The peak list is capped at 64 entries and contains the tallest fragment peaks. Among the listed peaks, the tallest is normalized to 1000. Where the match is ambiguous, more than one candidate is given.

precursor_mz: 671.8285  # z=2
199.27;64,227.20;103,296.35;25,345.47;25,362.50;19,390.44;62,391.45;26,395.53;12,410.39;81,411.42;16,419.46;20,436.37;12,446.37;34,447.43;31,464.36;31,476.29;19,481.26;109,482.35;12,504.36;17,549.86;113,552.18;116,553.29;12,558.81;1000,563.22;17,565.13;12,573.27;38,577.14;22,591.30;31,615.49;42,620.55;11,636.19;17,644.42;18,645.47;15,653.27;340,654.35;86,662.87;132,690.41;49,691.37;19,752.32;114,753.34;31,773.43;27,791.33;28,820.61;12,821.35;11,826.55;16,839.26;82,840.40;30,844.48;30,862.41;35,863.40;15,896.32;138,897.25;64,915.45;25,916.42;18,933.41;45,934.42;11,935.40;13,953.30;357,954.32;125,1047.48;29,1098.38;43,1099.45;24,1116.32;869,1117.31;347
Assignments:
- 199.27: a2
- 227.20: b2
- 390.44: b3
- 410.39: y3
- 411.42: y3 isotope
- 481.26: y4
- 482.35: y4 isotope
- 549.86: y11-H2O++
- 552.18: y5
- 553.29: y5 isotope
- 558.81: y11++
- 573.27: b6-H2O
- 591.30: b6
- 615.49: y12++
- 653.27: y6
- 654.35: y6 isotope
- 662.87: p-H2O++
- 690.41: b7
- 691.37: b7 isotope
- 752.32: y7
- 753.34: y7 isotope
- 773.43: b8-H2O
- 791.33: b8
- 839.26: y8
- 840.40: y8 isotope
- 844.48: b9-H2O
- 862.41: b9
- 863.40: b9 isotope
- 896.32: y9
- 897.25: y9 isotope
- 915.45: b10-H2O
- 916.42: b10-H2O isotope
- 933.41: b10
- 934.42: b10 isotope
- 953.30: y10
- 954.32: y10 isotope
- 1047.48: b11
- 1098.38: y11-H2O
- 1116.32: y11
- 1117.31: y11 isotope
Proposed peptides:
  IIYGGSVTAANC(+45.99)K, 0.99
Modified residues: methylthio (MMTS) blocking on C12 | Theoretical neutral mass: 1341.6421 Da | Error: +0.3 ppm | Share of listed intensity explained: 91% | Source protein: Triosephosphate isomerase (BEMITA_LOCUS9604, A0A7S5HG25) | Location: 205-217 | Residues whose order the peaks leave open: C12-K13

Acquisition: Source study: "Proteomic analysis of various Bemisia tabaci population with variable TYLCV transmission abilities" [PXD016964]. Sample origin: Bemisia tabaci. Sample details: material: whole adult insects; medium: cotton seedlings. For digestion, trypsin was used. Analysis was carried out on LTQ Orbitrap Velos. Fragment m/z values are accurate only to about 0.5.